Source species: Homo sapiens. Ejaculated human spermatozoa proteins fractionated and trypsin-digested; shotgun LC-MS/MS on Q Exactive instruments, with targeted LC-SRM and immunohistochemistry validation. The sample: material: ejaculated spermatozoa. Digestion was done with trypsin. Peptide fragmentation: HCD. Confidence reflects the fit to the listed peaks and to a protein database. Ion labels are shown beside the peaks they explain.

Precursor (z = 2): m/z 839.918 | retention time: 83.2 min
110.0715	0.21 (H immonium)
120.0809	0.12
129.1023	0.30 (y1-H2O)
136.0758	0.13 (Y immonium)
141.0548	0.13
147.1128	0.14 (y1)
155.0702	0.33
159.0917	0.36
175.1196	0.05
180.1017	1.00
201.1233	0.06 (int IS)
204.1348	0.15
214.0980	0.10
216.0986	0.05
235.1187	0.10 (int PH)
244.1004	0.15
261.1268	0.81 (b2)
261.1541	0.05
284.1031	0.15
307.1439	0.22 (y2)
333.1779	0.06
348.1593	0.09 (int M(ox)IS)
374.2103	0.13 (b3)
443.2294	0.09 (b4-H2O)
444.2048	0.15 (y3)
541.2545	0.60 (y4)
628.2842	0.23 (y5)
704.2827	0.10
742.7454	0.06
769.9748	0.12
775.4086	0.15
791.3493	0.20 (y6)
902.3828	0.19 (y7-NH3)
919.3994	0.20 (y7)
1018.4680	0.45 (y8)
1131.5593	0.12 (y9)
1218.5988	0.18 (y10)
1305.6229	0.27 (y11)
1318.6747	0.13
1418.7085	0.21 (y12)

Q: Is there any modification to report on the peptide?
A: Yes. On the peptide: oxidation on M2 and carbamidomethylation on C13.

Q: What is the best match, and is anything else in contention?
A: LM(ox)ISSIVQYSPHC(cam)K 0.99

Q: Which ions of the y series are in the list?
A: y1, y2, y3, y4, y5, y6, y7, y8, y9, y10, y11 and y12.

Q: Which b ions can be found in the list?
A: b2 and b3.

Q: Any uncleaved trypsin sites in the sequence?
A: Zero missed sites.

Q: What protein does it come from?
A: L-lactate dehydrogenase A-like 6B (LDHAL6B, Q9BYZ2), residues 168 to 181.